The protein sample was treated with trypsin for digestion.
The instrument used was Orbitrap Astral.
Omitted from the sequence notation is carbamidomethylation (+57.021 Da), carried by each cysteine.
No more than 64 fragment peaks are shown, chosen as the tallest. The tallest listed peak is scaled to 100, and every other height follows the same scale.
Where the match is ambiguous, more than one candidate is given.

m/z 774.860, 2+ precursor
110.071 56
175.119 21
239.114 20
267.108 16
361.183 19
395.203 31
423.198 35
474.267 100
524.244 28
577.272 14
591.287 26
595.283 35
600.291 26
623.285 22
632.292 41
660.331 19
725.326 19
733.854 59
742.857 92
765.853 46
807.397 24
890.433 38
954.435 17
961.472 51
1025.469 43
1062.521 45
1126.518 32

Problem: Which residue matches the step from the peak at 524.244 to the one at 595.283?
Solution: The difference is 71.039, which corresponds to alanine (A), residue mass 71.037.

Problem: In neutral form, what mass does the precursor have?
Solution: Evaluating 2 × (m/z − 1.00728) gives 1547.705 Da.

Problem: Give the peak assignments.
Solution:
175.119  y1 +R
361.183  y3 +GE
474.267  y4 +I
660.331  y6 +AD
807.397  y7 +F
954.435  y8 +M(ox)
1025.469  y9 +A
1126.518  y10 +T
632.292  y11^2 +H
725.326  y13^2 +GE
423.198  b4
524.244  b5 +T
595.283  b6 +A
623.285  b12^2
890.433  y8-64
961.472  y9-64
1062.521  y10-64
600.291  y11-64^2
577.272  b6-18
395.203  a4
742.857  p-64^2
765.853  p-18^2
239.114  int HT
267.108  int EH
110.071  immonium H

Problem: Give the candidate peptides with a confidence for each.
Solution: VGEHTAM(ox)FADIGER, 99%

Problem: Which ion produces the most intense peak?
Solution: The peak at m/z 474.267 is y4: the last 4 residues (IGER), charge 1+.

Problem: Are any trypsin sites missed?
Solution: No missed cleavages.